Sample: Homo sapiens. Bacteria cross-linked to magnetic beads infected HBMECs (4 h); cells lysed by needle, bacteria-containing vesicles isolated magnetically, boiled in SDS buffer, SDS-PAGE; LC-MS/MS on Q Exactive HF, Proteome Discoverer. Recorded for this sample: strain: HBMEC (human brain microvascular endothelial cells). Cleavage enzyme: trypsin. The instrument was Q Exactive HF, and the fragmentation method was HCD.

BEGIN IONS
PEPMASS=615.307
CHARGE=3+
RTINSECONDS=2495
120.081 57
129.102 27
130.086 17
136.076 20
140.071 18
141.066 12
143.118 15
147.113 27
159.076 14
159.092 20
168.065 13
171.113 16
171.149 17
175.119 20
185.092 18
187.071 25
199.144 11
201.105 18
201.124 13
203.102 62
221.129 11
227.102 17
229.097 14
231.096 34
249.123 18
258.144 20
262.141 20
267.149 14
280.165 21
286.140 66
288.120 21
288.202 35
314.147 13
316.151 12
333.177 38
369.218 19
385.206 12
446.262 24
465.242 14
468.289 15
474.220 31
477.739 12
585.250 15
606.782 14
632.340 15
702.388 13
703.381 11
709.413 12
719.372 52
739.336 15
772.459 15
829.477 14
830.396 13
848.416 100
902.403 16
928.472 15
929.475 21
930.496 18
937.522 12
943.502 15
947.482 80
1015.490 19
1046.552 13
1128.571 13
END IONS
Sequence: TEGLTDVILYHQPDDK - very strong, 99%
Modified residues: none; Formula: C81H126N20O29; Calculated mass: 1842.9000 Da; Explained intensity: 25%; Bond coverage: 9 of 15; Taxon: Homo sapiens; Cleavage: one end was not made by the enzyme
Fragment assignments:
  129.10 y1-H2O
  130.09 y1-NH3
  136.08 immonium Y
  147.11 y1
  203.10 a2
  229.10 y4-NH3++
  231.10 b2
  262.14 y2
  288.12 b3
  316.15 int(TDV)
  474.22 y4
  585.25 y5-NH3
  739.34 y6
  902.40 y7
  1015.49 y8
  1128.57 y9